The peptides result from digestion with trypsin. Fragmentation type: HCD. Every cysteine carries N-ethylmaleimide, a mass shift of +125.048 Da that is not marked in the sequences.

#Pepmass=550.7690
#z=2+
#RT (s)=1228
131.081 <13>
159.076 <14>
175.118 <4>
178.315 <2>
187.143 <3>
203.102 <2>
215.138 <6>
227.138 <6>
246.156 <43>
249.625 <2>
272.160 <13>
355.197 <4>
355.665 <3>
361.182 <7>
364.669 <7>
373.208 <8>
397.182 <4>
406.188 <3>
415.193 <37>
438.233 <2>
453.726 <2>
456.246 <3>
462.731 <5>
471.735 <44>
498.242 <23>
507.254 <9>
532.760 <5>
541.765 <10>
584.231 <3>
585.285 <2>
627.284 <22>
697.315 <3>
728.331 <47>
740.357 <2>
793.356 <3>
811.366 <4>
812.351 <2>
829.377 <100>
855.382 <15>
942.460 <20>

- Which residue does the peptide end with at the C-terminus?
  Arginine (R)

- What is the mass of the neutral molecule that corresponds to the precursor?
  Take the m/z, subtract 1.00728, multiply what remains by 2, and you get 1099.523 Da.

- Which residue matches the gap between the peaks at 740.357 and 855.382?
  They sit 115.025 apart, and that matches aspartate (D) (residue mass 115.027).

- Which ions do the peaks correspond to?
  131.081 a2, 159.076 b2, 175.118 y1, 187.143 int IT-CO, 203.102 int TT, 215.138 int IT, 246.156 y2, 272.160 b3, 355.197 b4-H2O, 355.665 y6-H2O^2+, 361.182 y3, 364.669 y6^2+, 373.208 b4, 406.188 y7-H2O^2+, 415.193 y7^2+, 456.246 b5-H2O, 462.731 y8-H2O^2+, 471.735 y8^2+, 498.242 y4, 507.254 y9^2+, 541.765 p-H2O^2+, 585.285 b6-H2O, 627.284 y5, 728.331 y6, 740.357 b7, 811.366 y7-H2O, 812.351 y7-NH3, 829.377 y7, 855.382 b8, 942.460 y8

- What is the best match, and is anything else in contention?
  SAITTEHDAR
Confidence: 0.99

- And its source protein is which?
  Tyrosine--tRNA ligase (RHTO0S_04e00628g, A0A061ANA1, Rhodotorula toruloides), residues 151 to 160; the same sequence is also encoded elsewhere (other genes: 2).